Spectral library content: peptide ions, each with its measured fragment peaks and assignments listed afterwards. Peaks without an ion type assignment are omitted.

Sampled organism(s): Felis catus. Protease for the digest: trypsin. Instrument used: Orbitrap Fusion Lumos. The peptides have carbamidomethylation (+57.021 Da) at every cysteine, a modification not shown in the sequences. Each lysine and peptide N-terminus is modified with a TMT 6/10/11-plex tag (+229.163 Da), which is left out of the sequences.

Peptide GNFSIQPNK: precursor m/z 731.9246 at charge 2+
	(230.17 78) = intact tag
	(287.19 12) = b1
	(376.27 28) = y1
	(401.23 23) = b2
	(520.31 14) = a3
	(548.30 20) = b3
	(587.37 100) = y3
	(607.34 9) = a4
	(617.32 7) = b4-18
	(635.33 54) = b4
	(697.41 6) = y4-18
	(698.40 19) = y4-17
	(715.43 24) = y4
	(720.42 24) = a5
	(722.92 8) = prec-18(2+)
	(723.41 36) = prec-17(2+)
	(748.42 48) = b5
	(848.48 15) = a6
	(876.47 74) = b6
	(915.54 16) = y6
	(1062.61 9) = y7
	(1087.57 10) = b8
Estimated probability: 99%

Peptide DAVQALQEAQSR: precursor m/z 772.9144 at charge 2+
	(101.07 9) = imm Q
	(175.12 35) = y1
	(230.17 100) = intact tag
	(245.12 23) = y2-17
	(258.11 14) = internal-QE
	(262.15 13) = y2
	(345.20 78) = b1
	(388.24 24) = a2
	(416.23 87) = b2
	(461.25 62) = y4
	(487.31 26) = a3
	(515.30 49) = b3
	(643.36 41) = b4
	(714.39 83) = b5
	(763.91 36) = prec-18(2+)
	(827.48 48) = b6
	(831.43 30) = y7
	(902.47 52) = y8
	(955.54 26) = b7
	(1030.52 58) = y9
	(1084.57 34) = b8
	(1129.59 33) = y10
	(1200.63 60) = y11
Estimated probability: 99%

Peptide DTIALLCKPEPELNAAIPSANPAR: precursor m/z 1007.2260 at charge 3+
	(175.12 23) = y1
	(227.10 13) = internal-PE
	(230.17 86) = intact tag
	(326.18 14) = y3-17
	(343.21 18) = y3
	(345.20 44) = b1
	(370.17 14) = internal-PSAN
	(418.25 10) = a2
	(446.24 34) = b2
	(518.29 9) = internal-CK
	(531.33 15) = a3
	(559.33 42) = b3
	(602.37 7) = a4
	(630.36 89) = b4
	(687.41 86) = b8(2+)
	(695.34 17) = y7-17
	(712.37 100) = y7
	(743.45 73) = b5
	(800.46 82) = b10(2+)
	(825.45 21) = y8
	(856.53 45) = b6
	(896.49 23) = y9
	(913.51 30) = b12(2+)
	(967.53 21) = y10
	(970.05 19) = b13(2+)
	(1001.22 25) = prec-18(3+)
	(1016.56 19) = b7
	(1027.07 28) = b14(2+)
	(1062.59 34) = b15(2+)
	(1081.57 26) = y11
	(1082.57 32) = y18(2+)
	(1098.11 52) = b16(2+)
	(1139.11 28) = y19(2+)
	(1154.65 30) = b17(2+)
	(1194.66 23) = y12
	(1231.17 25) = y21(2+)
	(1338.24 15) = y23(2+)
	(1420.75 83) = y14
	(1646.84 57) = y16
Estimated probability: 99%

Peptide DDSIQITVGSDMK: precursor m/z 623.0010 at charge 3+
	(101.07 13) = imm Q
	(173.13 8) = internal-SI-28
	(201.12 6) = internal-SI
	(230.17 36) = intact tag
	(376.28 37) = y1
	(460.22 12) = b2
	(507.32 51) = y2
	(529.25 6) = b3-18
	(547.25 58) = b3
	(632.34 17) = a4
	(660.34 69) = b4
	(709.37 21) = y4
	(748.38 10) = y5-18
	(760.40 13) = a5
	(766.40 92) = y5
	(788.40 100) = b5
	(865.46 27) = y6
	(901.48 17) = b6
	(966.51 11) = y7
	(984.52 20) = b7-18
	(1002.53 9) = b7
Estimated probability: 99%

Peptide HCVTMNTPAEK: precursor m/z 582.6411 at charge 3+
	(104.05 5) = imm M
	(110.07 8) = imm H
	(141.10 8) = internal-PA-28
	(169.10 7) = internal-PA
	(198.09 3) = internal-NT-18
	(205.10 4) = internal-TM-28
	(216.10 7) = internal-NT
	(230.17 23) = intact tag
	(233.09 3) = internal-TM
	(246.09 3) = internal-MN
	(264.13 13) = b2(2+)
	(313.67 11) = b3(2+)
	(337.21 27) = y4(2+)
	(347.14 4) = internal-TMN
	(355.19 51) = b4-18(2+)
	(364.19 29) = b4(2+)
	(367.23 14) = b1
	(376.27 27) = y1
	(387.73 3) = y5(2+)
	(429.71 5) = b5(2+)
	(477.73 3) = b6-18(2+)
	(486.73 12) = b6(2+)
	(487.31 6) = y2-18
	(499.26 3) = a2
	(505.32 35) = y2
	(527.26 22) = b2
	(528.25 3) = b7-18(2+)
	(576.35 45) = y3
	(598.33 6) = a3
	(626.33 26) = b3
	(673.41 100) = y4
	(709.36 12) = b4-18
	(727.37 32) = b4
	(774.45 5) = y5
	(830.42 4) = a5
	(840.40 4) = b5-18
	(858.41 17) = b5
	(870.48 3) = y6-18
	(888.50 6) = y6
	(944.46 3) = a6
	(972.46 21) = b6
	(1045.51 5) = a7
	(1055.49 7) = b7-18
	(1073.50 4) = b7
Estimated probability: 99%

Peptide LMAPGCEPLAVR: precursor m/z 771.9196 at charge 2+
	(102.05 7) = imm E
	(158.09 9) = y1-17
	(171.11 6) = internal-AV
	(175.12 49) = y1
	(230.17 100) = intact tag
	(257.16 5) = y2-17
	(282.18 13) = internal-PLA
	(315.26 41) = a1
	(343.25 87) = b1
	(444.15 12) = internal-PGCE
	(446.30 10) = a2
	(474.29 38) = b2
	(517.33 8) = a3
	(538.33 10) = y5-17
	(545.33 39) = b3
	(555.36 42) = y5
	(901.46 9) = y8
	(988.48 38) = b7
	(998.50 62) = y9
	(1069.54 21) = y10
	(1368.73 17) = b11
Estimated probability: 99%